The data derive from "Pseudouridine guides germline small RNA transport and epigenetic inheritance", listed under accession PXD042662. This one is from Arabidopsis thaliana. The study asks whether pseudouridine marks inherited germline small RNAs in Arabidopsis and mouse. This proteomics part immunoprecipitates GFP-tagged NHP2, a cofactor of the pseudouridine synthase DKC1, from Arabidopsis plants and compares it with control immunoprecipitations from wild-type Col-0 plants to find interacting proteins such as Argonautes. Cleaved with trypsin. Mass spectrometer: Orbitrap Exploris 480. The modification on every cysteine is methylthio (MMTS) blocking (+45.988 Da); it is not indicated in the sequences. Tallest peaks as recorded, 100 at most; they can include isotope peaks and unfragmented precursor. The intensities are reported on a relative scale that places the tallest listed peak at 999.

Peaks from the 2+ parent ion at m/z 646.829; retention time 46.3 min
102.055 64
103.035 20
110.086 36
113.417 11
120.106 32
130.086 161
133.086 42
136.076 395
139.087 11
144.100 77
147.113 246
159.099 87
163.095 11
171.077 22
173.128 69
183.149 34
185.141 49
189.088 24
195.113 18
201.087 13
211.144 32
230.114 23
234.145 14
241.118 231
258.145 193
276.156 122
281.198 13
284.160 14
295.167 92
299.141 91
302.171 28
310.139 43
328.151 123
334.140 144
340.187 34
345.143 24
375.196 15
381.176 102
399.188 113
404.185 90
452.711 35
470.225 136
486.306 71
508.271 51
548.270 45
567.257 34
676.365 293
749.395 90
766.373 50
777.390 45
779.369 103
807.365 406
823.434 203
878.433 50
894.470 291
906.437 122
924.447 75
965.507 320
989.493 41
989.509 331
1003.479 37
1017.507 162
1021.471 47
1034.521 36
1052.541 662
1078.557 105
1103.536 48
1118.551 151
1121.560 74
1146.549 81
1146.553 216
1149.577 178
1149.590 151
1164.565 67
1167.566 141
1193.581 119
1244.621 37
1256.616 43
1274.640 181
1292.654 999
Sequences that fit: {"(+26.02)-DVSAFIMNLEK": 0.80}
Measured neutral mass: 1291.643 Da
Assigned peaks: 102.06 [imm. E] | 130.09 [y1-NH3] | 147.11 [y1] | 241.12 [b2] | 258.15 [y2-H2O] | 276.16 [y2] | 310.14 [b3-H2O] | 328.15 [b3] | 381.18 [b4-H2O] | 399.19 [b4] | 894.47 [y7] | 965.51 [y8] | 989.51 [a9] | 1017.51 [b9] | 1034.52 [y9-H2O] | 1052.54 [y9] | 1118.55 [a10] | 1146.55 [b10] | 1292.65 [precursor]